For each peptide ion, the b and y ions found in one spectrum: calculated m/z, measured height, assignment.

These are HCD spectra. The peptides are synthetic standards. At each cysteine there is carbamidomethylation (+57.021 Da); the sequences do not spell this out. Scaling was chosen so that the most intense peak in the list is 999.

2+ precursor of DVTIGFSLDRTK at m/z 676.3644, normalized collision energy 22
147.113 -> 36 (y1)
215.103 -> 162 (b2)
248.160 -> 49 (y2)
316.150 -> 417 (b3)
404.262 -> 235 (y3)
429.234 -> 110 (b4)
462.251 -> 193 (y8^2+)
486.256 -> 147 (b5)
518.793 -> 287 (y9^2+)
519.289 -> 181 (y4)
569.317 -> 868 (y10^2+)
618.851 -> 365 (y11^2+)
632.373 -> 100 (y5)
633.324 -> 57 (b6)
719.405 -> 237 (y6)
866.473 -> 230 (y7)
923.495 -> 999 (y8)
948.467 -> 108 (b9)
1036.579 -> 220 (y9)
1104.568 -> 40 (b10)
1137.626 -> 121 (y10)
1205.616 -> 50 (b11)

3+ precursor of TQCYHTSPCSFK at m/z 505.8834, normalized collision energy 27
147.113 -> 185 (y1)
230.114 -> 303 (b2)
319.652 -> 101 (y5^2+)
381.213 -> 100 (y3)
482.221 -> 146 (y8^2+)
638.297 -> 292 (y5)
643.768 -> 999 (y10^2+)
707.798 -> 184 (y11^2+)
725.329 -> 233 (y6)
826.376 -> 272 (y7)
963.435 -> 98 (y8)

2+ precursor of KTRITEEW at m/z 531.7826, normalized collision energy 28
205.097 -> 781 (y1)
230.150 -> 13 (b2)
300.695 -> 11 (b5^2+)
334.140 -> 84 (y2)
365.216 -> 78 (b6^2+)
386.251 -> 66 (b3)
429.738 -> 890 (b7^2+)
463.182 -> 24 (y3)
499.335 -> 61 (b4)
564.230 -> 12 (y4)
600.383 -> 75 (b5)
677.314 -> 12 (y5)
729.425 -> 390 (b6)
833.415 -> 81 (y6)
858.468 -> 999 (b7)
934.463 -> 305 (y7)

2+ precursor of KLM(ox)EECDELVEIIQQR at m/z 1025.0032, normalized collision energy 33
175.119 -> 874 (y1)
242.186 -> 163 (b2)
303.178 -> 337 (y2)
389.222 -> 131 (b3)
431.236 -> 525 (y3)
518.264 -> 57 (b4)
544.320 -> 634 (y4)
657.404 -> 691 (y5)
786.447 -> 999 (y6)
885.515 -> 747 (y7)
998.599 -> 503 (y8)

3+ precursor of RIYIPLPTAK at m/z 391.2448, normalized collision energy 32
147.113 -> 153 (y1)
208.629 -> 64 (y4^2+)
217.132 -> 11 (b3^2+)
218.150 -> 227 (y2)
270.192 -> 143 (b2)
313.697 -> 35 (y6^2+)
319.198 -> 159 (y3)
416.250 -> 792 (y4)
433.256 -> 739 (b3)
529.334 -> 74 (y5)
546.340 -> 999 (b4)
626.387 -> 168 (y6)
756.477 -> 17 (b6)

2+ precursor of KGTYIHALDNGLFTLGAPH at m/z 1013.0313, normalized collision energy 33
156.077 -> 782 (y1)
186.124 -> 33 (b2)
253.130 -> 999 (y2)
287.171 -> 23 (b3)
324.167 -> 52 (y3)
381.188 -> 125 (y4)
450.235 -> 48 (b4)
494.272 -> 44 (y5)
500.267 -> 9 (b9^2+)
557.288 -> 16 (b10^2+)
563.319 -> 50 (b5)
585.799 -> 120 (b11^2+)
595.320 -> 27 (y6)
642.341 -> 44 (b12^2+)
700.378 -> 88 (b6)
715.875 -> 16 (b13^2+)
742.388 -> 10 (y7)
771.415 -> 86 (b7)
884.499 -> 38 (b8)
999.526 -> 36 (b9)

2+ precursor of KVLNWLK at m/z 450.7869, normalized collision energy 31
147.113 -> 387 (y1)
228.171 -> 64 (b2)
260.197 -> 158 (y2)
321.192 -> 10 (b5^2+)
341.255 -> 36 (b3)
386.739 -> 4 (y6^2+)
446.276 -> 187 (y3)
455.298 -> 35 (b4)
560.319 -> 205 (y4)
641.377 -> 144 (b5)
673.403 -> 999 (y5)
754.461 -> 76 (b6)
772.472 -> 760 (y6)

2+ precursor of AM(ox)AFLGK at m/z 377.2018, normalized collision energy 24
147.113 -> 115 (y1)
204.134 -> 344 (y2)
219.080 -> 285 (b2)
290.117 -> 108 (b3)
317.218 -> 212 (y3)
341.683 -> 245 (y6^2+)
437.185 -> 45 (b4)
464.287 -> 236 (y4)
535.324 -> 999 (y5)
550.269 -> 17 (b5)
682.359 -> 202 (y6)